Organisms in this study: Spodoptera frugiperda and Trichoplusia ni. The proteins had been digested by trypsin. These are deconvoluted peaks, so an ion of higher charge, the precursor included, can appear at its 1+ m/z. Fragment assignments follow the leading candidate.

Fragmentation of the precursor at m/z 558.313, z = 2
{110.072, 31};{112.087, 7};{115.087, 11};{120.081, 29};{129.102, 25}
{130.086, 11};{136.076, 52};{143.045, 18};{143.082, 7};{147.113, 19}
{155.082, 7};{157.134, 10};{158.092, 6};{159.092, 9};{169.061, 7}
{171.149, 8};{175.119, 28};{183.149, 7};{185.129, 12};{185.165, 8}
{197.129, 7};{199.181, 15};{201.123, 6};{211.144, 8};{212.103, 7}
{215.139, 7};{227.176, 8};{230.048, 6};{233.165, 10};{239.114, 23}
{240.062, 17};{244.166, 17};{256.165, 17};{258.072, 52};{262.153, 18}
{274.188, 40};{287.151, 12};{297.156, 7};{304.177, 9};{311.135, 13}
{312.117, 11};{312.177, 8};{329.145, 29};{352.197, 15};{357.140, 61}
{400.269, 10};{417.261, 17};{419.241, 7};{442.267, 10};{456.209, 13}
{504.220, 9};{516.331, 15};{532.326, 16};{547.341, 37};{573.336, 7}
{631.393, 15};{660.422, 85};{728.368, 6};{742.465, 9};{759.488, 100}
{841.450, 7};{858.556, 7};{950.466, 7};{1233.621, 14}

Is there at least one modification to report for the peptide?
Yes, this peptide has formylation on the N-terminus.

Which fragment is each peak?
112.087: R-NH3 immonium | 120.081: F immonium | 129.102: y1-H2O | 130.086: y1-NH3 | 143.045: b1 | 147.113: y1 | 240.062: b2-H2O | 244.166: y2 | 258.072: b2 | 304.177: int. FR | 329.145: a3 | 357.140: b3 | 400.269: y3 | 417.261: int. LFR | 456.209: b4 | 516.331: int. VLFR | 547.341: y4 | 660.422: y5 | 742.465: y6-NH3 | 759.488: y6 | 858.556: y7

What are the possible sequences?
(fo)-NDVVLFRPK (confidence 0.85)